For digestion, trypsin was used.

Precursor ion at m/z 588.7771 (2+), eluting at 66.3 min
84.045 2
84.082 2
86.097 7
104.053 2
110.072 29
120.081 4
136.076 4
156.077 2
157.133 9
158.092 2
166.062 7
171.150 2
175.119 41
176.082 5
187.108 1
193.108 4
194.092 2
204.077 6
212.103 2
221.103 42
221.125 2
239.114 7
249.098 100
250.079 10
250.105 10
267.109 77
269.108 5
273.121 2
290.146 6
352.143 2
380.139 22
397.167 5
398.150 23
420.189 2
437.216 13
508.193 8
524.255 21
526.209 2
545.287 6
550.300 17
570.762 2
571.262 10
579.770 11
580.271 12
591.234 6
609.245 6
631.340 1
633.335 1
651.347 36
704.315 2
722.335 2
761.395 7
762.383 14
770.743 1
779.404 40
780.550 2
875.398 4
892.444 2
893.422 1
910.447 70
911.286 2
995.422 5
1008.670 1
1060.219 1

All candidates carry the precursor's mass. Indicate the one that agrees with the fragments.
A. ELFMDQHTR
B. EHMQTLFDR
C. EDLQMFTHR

Answer B: EHMQTLFDR.

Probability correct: 99%
Identified fragments:
Imm-E-H2O 84.05
Imm-L/I 86.10
Imm-M 104.05
Imm-H 110.07
Imm-F 120.08
y1-NH3 158.09
y1 175.12
a2 239.11
b2-H2O 249.10
b2 267.11
int. HM 269.11
y2-NH3 273.12
y2 290.15
b3-H2O 380.14
int. HMQ 397.17
b3 398.15
y3-NH3 420.19
y3 437.22
b4-H2O 508.19
y8(2+) 524.26
b4 526.21
y4 550.30
prec-H2O(2+) 579.77
prec-H2O(2+) 13C 580.27
b5-H2O 609.25
y5-H2O 633.34
y5 651.35
b6-H2O 722.34
y6-H2O 761.40
y6-NH3 762.38
y6 779.40
y7-H2O 892.44
y7-NH3 893.42
y7 910.45